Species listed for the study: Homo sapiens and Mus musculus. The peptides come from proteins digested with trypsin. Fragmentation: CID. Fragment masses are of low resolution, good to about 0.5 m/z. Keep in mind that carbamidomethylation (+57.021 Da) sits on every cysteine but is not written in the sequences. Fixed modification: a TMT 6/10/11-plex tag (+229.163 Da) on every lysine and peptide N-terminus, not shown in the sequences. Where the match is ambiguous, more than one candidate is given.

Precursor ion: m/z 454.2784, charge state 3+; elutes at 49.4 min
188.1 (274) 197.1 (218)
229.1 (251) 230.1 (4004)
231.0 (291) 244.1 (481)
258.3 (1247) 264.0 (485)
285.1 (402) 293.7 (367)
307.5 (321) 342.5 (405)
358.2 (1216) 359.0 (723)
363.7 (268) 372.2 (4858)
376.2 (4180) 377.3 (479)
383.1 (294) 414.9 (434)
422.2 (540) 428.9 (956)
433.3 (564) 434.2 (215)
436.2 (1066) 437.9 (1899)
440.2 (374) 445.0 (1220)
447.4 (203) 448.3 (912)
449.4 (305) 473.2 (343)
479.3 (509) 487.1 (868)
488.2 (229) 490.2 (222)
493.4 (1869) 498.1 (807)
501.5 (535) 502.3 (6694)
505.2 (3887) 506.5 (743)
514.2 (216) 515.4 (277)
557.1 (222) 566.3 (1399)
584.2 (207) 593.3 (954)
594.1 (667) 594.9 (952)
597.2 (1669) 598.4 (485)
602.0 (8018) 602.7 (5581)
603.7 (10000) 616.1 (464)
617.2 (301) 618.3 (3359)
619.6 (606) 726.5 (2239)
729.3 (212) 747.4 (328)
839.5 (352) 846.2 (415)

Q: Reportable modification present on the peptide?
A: No modification to report.

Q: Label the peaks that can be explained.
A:
y1 376.2
y2 505.2
y3 618.3
y4 747.4
y6(2+) 502.3
b2 515.4
b2(2+) 258.3
b4(2+) 372.2
b5(2+) 428.9
b6(2+) 493.4
y1-H2O 358.2
b2-NH3 498.1
b3-NH3 597.2
a2 or y2-H2O 487.1
prec-H2O(3+) 448.3
y1 13C 377.3
b3-NH3 13C 598.4

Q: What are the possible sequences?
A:
1. ERVELEK	very likely, 95%

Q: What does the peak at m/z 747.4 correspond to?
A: The ion y4 gives the peak at m/z 747.4; it corresponds to the last 4 residues (ELEK), charge 1+.

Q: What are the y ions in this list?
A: y1, y2, y3, y4 and y6.

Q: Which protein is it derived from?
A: Protein bassoon (BSN, Q9UPA5, Homo sapiens), residues 2378 to 2384 (not unique: other genes encoding it, 1).

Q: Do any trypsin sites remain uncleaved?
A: After R2; 1 in total.